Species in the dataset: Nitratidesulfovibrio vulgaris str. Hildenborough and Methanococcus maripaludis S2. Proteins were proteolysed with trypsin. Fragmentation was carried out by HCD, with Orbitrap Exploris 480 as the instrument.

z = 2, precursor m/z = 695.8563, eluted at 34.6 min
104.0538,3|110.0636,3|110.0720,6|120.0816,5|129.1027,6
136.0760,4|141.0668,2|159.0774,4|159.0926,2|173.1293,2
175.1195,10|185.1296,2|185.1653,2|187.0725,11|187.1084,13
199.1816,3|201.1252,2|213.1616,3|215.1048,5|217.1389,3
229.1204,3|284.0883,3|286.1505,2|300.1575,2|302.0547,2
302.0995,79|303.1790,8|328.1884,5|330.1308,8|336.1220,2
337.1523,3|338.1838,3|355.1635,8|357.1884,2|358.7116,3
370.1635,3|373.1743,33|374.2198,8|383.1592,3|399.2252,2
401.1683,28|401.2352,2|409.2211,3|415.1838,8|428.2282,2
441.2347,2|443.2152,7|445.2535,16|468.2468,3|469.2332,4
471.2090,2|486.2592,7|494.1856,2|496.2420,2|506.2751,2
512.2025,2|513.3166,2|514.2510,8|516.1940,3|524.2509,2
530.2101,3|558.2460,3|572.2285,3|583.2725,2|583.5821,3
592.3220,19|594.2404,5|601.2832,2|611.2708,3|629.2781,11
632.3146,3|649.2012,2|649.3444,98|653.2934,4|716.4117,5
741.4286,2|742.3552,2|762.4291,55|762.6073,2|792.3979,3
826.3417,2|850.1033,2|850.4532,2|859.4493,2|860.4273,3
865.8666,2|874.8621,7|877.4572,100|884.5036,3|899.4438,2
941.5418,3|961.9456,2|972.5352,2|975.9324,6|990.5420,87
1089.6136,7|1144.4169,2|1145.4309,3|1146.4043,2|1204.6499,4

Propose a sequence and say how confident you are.
ADDVLDLGFAAGAR
P(correct): 0.99

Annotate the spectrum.
877.4572 y9, 649.3444 y7, 990.5420 y10, 302.0995 b3, 762.4291 y8, 373.1743 a4, 401.1683 b4, 592.3220 y6, 445.2535 y5, 187.1084 internal DV-CO, 629.2781 b6, 187.0725 b2, 175.1195 y1, 330.1308 internal DDV, 303.1790 y3, 374.2198 y4, 514.2510 b5, 1089.6136 y11, 486.2592 a5, 443.2152 internal DDVL, 215.1048 internal DV, 120.0816 immonium F, 328.1884 internal DVL, 159.0774 a2, 611.2708 b6-H2O, 383.1592 b4-H2O, 229.1204 internal LD, 632.3146 y7-NH3, 860.4273 y9-NH3, 213.1616 internal VL, 284.0883 b3-H2O, 201.1252 internal LD-CO, 286.1505 y3-NH3, 972.5352 y10-H2O, 357.1884 y4-NH3, 185.1653 internal VL-CO, 496.2420 b5-H2O, 399.2252 internal LDLG, 428.2282 y5-NH3, 859.4493 y9-H2O, 601.2832 a6
Probably co-isolated: YDGLSLEVGPLAR (2+), giving 336.1220 b3, 513.3166 y5, 741.4286 y7, 941.5418 y9